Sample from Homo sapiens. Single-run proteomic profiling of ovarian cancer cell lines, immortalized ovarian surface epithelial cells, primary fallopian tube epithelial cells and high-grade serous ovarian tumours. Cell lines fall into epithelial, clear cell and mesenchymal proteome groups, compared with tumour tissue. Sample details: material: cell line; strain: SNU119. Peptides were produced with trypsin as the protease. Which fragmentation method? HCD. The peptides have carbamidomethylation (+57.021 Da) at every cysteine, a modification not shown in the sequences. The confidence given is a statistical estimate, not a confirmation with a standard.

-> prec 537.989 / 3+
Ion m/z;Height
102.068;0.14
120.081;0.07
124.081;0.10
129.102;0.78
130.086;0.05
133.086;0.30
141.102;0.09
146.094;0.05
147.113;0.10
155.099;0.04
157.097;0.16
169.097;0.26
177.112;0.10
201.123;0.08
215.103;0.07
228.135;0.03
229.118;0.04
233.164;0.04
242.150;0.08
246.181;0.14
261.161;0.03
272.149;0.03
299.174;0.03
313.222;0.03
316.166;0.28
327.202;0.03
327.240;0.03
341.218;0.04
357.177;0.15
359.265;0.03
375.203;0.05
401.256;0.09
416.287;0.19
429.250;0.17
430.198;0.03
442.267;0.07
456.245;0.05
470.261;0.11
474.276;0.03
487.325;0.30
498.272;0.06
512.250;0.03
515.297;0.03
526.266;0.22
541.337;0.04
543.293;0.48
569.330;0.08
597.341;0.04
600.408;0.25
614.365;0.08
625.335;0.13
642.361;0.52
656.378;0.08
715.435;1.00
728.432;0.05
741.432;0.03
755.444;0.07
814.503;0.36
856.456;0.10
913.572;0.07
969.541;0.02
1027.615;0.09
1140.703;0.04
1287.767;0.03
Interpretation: [+43.0058]-IPAFLNVVDIAGLVK 99%
Formula: C76H126N18O20
Protein: Obg-like ATPase 1 (OLA1, Q9NTK5)
Order not shown by the fragments: P2-A3
Identified fragments: y1 +K = 147.113; y2 +V = 246.181; y3 +L = 359.265; y4 +G = 416.287; y5 +A = 487.325; y6 +I = 600.408; y7 +D = 715.435; y8 +V = 814.503; y9 +V = 913.572; y10 +N = 1027.615; y11 +L = 1140.703; y12 +F = 1287.767; y14^2 +PA = 728.432; b1 +[+43.0058]-I = 157.097; y1-17 = 130.086; a1 = 129.102; internal-PA-28 = 141.102; internal-PA = 169.097; internal-DI-28 = 201.123; internal-VD = 215.103; internal-LN = 228.135; internal-DI = 229.118; internal-FL-28 = 233.164; internal-IAG = 242.150; internal-FL = 261.161; internal-PAF = 316.166; internal-LNV = 327.202; internal-AGLV = 341.218; internal-DIAG = 357.177; internal-FLN = 375.203; internal-PAFL = 429.250; internal-PAFLN = 543.293; internal-PAFLNV = 642.361; imm(F) = 120.081